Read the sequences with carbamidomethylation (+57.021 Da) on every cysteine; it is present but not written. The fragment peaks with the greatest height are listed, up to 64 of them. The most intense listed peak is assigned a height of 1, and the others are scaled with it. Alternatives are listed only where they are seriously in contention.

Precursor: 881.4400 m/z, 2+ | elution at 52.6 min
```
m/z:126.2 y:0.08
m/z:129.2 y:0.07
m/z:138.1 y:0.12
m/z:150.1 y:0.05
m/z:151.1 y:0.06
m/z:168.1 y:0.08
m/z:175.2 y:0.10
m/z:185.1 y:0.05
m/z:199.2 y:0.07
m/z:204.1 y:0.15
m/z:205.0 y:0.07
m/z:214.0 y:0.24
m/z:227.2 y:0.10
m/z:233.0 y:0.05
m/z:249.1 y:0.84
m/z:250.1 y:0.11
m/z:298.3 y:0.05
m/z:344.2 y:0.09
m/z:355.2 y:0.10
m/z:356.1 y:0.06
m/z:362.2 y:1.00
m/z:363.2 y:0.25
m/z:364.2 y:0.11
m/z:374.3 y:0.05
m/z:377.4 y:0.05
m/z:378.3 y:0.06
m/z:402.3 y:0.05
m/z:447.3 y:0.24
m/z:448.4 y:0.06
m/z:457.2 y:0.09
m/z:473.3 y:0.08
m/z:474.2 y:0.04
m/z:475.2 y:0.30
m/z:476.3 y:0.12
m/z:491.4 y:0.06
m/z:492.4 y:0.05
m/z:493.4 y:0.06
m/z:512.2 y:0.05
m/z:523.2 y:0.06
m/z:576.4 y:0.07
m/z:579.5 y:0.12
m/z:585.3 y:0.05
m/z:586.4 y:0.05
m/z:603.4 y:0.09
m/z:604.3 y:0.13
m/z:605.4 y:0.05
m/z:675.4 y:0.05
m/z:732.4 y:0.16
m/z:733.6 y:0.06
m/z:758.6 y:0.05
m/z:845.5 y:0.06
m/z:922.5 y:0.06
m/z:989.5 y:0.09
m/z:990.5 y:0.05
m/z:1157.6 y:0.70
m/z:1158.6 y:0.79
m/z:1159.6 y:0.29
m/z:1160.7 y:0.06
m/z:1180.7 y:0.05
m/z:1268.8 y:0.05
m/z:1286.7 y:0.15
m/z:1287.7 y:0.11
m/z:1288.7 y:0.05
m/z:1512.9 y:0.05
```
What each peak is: y1 +R (175.2); y4 +SGR (475.2); y5 +E (604.3); b2 +TP (199.2); b3 +V (298.3); b4 +G (355.2); b11 (1158.6); b12 +E (1287.7); y4-H2O (457.2); b6-NH3 (585.3); b7-NH3 (732.4); y4 isotope (476.3); y5 isotope (605.4); b7-NH3 isotope (733.6); b11 isotope (1159.6); b12 isotope (1288.7)
Sequence: TPVGSCFLAQPESGRR (highly likely, 90%)
Modified residues: only the fixed ones
Precursor mass error: +1.5 ppm
Intensity explained: 29%
Source protein: Integrin alpha-IIb (ITGA2B, P08514)
Protein positions: 156-171
Stretches of unproven order: T1-P2, S5-P11, S13-R15

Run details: Derived from Homo sapiens. Conditions of this sample: material: cerebrospinal fluid; time: first demyelinating attack. Digested with trypsin. The data come from Orbitrap Fusion. Fragment masses are of low resolution, good to about 0.5 m/z.